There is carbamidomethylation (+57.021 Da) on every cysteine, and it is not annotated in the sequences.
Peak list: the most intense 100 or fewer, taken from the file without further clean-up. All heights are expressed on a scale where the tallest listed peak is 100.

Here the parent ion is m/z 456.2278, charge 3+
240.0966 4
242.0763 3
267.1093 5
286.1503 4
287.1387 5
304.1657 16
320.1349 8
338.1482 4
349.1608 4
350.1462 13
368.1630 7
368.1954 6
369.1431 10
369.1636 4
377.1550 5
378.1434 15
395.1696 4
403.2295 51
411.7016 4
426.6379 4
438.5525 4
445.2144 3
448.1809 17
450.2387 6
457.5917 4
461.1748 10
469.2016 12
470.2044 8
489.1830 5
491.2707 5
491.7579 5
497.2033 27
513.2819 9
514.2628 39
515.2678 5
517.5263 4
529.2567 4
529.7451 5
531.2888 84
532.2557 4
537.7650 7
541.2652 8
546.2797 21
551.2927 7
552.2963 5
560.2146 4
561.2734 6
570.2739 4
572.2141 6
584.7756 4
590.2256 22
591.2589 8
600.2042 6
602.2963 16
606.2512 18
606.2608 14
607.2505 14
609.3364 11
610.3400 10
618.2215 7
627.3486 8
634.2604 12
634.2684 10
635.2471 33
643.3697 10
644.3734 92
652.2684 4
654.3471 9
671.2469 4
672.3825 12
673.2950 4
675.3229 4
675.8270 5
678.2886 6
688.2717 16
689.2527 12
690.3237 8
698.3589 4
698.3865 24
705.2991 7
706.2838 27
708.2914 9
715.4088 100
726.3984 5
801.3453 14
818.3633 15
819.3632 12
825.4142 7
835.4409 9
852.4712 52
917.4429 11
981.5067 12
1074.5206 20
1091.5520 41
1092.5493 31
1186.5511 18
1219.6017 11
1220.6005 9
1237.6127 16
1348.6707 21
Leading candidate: QEQEHALQVER, 99%
Elemental formula: C56H91N19O21; Theoretical neutral mass: 1365.6637 Da; Share of listed intensity explained: 54%; Cleavages seen: 6 of 10; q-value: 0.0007; Order taken from the database: Q1-Q3, V9-R11
Peak assignments:
mz,ion
715.4088,y6
644.3734,y5
531.2888,y4
852.4712,y7
403.2295,y3
1091.5520,y9-H2O
514.2628,y4-NH3
635.2471,b5-NH3
1092.5493,y9-H2O isotope
497.2033,b4-H2O
706.2838,b6-NH3
698.3865,y6-NH3
546.2797,y9-H2O++
981.5067,y8
634.2604,b5-H2O
369.1431,b3-NH3
513.2819,y4-H2O
835.4409,y7-NH3
627.3486,y5-NH3
320.1349,EHA-H2O internal
705.2991,b6-H2O
377.1550,QEH-H2O internal
287.1387,y2-NH3
515.2678,y4-NH3 isotope
267.1093,EH internal
286.1503,y2-H2O
338.1482,EHA internal
395.1696,QEH internal
240.0966,b2-H2O
652.2684,b5

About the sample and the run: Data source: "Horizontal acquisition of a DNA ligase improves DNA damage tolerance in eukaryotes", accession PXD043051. The sample was prepared from Adineta vaga. The sample: material: whole animal soluble protein extract. The proteins were cleaved with trypsin. The experiment used timsTOF Pro as its mass spectrometer.